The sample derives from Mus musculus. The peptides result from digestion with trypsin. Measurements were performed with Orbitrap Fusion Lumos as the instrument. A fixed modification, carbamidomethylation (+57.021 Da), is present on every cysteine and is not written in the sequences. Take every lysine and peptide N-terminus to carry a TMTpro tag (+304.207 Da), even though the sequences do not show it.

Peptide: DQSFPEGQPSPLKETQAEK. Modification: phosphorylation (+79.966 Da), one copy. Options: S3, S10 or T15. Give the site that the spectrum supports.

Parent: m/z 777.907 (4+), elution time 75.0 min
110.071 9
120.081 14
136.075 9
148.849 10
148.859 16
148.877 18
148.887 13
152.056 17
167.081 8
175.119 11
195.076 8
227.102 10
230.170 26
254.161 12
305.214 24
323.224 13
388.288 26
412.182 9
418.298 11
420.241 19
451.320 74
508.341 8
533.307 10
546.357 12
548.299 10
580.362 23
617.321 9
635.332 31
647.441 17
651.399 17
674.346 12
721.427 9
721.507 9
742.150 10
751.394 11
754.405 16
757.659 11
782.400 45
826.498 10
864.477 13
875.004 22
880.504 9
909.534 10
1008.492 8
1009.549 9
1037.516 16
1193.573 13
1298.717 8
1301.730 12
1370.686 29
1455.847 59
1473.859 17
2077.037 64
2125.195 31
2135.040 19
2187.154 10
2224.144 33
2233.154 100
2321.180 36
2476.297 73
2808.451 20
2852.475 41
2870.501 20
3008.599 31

A modification at S10 accounts for y9 2+ at 826.498, y5 at 880.504 and y6 at 1009.549, whereas one at T15 does not. There is a fit between b3 at 635.332, b4 at 782.400 and b8 at 1193.573 and S10, and none between b3 at 635.332, b4 at 782.400 and b8 at 1193.573 and S3. S10 bears the modification, and the peptide is DQSFPEGQPS(ph)PLKETQAEK.

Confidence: confident
Assigned peaks:
F immonium 120.081
cleaved tag 305.214
int. PEGQ 412.182
b1 420.241
y1 451.320
b2 548.299
y2 580.362
b3-H2O 617.321
b3 635.332
y3 651.399
y7 2+ 721.427
a4 754.405
b4 782.400
y9 2+ 826.498
y5 880.504
y11-H3PO4 2+ 909.534
b6 1008.492
y6 1009.549
b8 1193.573